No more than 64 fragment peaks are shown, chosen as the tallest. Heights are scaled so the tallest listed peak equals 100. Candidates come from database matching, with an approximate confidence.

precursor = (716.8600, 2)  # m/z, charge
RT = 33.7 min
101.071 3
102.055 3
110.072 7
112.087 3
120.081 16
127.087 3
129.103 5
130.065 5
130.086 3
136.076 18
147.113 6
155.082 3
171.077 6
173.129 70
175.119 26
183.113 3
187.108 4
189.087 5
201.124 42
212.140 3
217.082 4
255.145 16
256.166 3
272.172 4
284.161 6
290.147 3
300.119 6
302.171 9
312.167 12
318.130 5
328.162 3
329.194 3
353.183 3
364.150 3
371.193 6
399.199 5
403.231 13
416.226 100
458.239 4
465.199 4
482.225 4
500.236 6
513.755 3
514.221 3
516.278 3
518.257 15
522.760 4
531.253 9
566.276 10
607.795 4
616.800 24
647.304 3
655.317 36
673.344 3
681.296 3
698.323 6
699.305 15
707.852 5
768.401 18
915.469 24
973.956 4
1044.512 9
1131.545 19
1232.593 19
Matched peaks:
mz,ion
175.119,y1 +R
290.147,y2 +D
403.231,y3 +I
518.257,y4 +D
655.317,y5 +H
768.401,y6 +I
1044.512,y8 +EF
522.760,y8 2+
1131.545,y9 +S
566.276,y9 2+
1232.593,y10 +T
616.800,y10 2+
673.344,y11 2+ +L
201.124,b2 +SL
302.171,b3 +T
513.755,y8-H2O 2+
607.795,y10-H2O 2+
183.113,b2-H2O
284.161,b3-H2O
371.193,b4-H2O
500.236,b5-H2O
647.304,b6-H2O
173.129,a2
707.852,p-H2O 2+
171.077,int TS-H2O
189.087,int TS
217.082,int SE
300.119,int TSE-H2O
318.130,int TSE
364.150,int SEF
465.199,int TSEF
102.055,imm. E
110.072,imm. H
112.087,imm. R-NH3
120.081,imm. F
Hits: {"SLTSEFIHDIDR": 0.99}
Formula: C62H97N17O22 | Error: +4.2 ppm | Matched intensity: 60% | Bond coverage: 10 of 11 | Order not shown by the fragments: E5-F6

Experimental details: The sample was obtained from Homo sapiens. The sample: material: blood plasma. Fragmentation method: HCD.